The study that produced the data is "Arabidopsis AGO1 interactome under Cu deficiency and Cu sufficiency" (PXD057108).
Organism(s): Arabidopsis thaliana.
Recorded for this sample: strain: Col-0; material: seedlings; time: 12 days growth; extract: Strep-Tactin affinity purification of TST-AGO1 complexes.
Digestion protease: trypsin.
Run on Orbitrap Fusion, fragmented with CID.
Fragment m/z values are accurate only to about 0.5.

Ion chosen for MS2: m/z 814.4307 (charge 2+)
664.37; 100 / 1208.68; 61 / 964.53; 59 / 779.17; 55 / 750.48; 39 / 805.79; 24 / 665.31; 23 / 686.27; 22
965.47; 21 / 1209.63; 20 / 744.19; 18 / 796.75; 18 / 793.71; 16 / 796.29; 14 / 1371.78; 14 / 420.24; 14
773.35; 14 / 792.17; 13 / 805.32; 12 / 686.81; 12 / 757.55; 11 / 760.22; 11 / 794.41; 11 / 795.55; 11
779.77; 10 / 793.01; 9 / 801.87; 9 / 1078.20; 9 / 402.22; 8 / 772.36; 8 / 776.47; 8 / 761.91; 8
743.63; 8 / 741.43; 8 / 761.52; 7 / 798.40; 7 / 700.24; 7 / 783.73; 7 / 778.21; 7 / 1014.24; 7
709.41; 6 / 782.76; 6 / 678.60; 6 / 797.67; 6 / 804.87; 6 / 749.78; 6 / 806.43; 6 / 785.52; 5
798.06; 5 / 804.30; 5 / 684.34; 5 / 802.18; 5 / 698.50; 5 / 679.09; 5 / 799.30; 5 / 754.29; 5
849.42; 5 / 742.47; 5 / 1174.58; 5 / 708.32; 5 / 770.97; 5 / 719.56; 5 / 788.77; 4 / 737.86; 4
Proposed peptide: KKYPGGAFDPLGYSK (99%)
Mods: none | Calculated mass: 1626.8406 Da | Mass error: +3.8 ppm | Matched intensity: 56% | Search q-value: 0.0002 | Protein match: Chlorophyll a-b binding protein 6, chloroplastic (LHCA1, Q01667)
Assigned peaks: 402.22 = b3-H2O, 420.24 = b3, 664.37 = y6, 665.31 = y6 iso1, 684.34 = b7-H2O, 686.27 = y13^2, 750.48 = y14^2, 761.52 = y7-H2O, 779.17 = y7, 805.79 = parent-H2O^2, 849.42 = b8, 964.53 = b9, 965.47 = b9 iso1, 1174.58 = b11, 1208.68 = y12, 1209.63 = y12 iso1, 1371.78 = y13